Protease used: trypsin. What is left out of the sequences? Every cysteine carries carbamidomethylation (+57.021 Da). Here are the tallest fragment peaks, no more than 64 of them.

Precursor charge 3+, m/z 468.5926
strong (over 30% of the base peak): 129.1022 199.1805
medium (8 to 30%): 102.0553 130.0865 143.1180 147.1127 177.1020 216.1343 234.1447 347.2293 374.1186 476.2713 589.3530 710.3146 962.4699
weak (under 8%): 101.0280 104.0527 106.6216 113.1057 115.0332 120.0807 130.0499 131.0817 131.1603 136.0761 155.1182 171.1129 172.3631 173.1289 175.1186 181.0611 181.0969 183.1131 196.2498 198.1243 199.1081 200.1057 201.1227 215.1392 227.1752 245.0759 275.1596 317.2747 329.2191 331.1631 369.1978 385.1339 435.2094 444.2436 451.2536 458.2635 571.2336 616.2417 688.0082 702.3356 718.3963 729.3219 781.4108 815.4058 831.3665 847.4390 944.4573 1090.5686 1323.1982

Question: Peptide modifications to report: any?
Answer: No, none to report.

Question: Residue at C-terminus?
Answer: Lysine (K)

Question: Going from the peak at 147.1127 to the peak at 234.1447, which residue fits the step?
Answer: The gap comes to 87.0320. The residue that fits is serine (S), residue mass 87.0320.

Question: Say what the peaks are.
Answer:
147.1127: y1 +K
234.1447: y2 +S
347.2293: y3 +L
476.2713: y4 +E
589.3530: y5 +I
718.3963: y6 +E
847.4390: y7 +E
962.4699: y8 +D
1090.5686: y9 +K
227.1752: b2 +LL
815.4058: b7
129.1022: y1-H2O
130.0865: y1-NH3
216.1343: y2-H2O
329.2191: y3-H2O
458.2635: y4-H2O
944.4573: y8-H2O
199.1805: a2
173.1289: internal LS-CO
183.1131: internal LS-H2O
201.1227: internal LS
245.0759: internal DE
331.1631: internal SKD
374.1186: internal DEE
444.2436: internal LSKD
102.0553: imm(E)

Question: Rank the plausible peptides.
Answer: LLSKDEEIELSK (prob. 99%)

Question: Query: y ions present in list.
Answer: y1, y2, y3, y4, y5, y6, y7, y8 and y9.

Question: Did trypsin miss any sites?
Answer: Missed sites: 1, after K4.

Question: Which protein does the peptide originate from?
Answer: RNA polymerase sigma factor RpoD (rpoD, P55993, Helicobacter pylori), residues 172 to 183.

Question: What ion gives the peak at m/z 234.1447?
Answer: The peak at m/z 234.1447 comes from y2, that is, the last 2 residues (SK), charge 1+.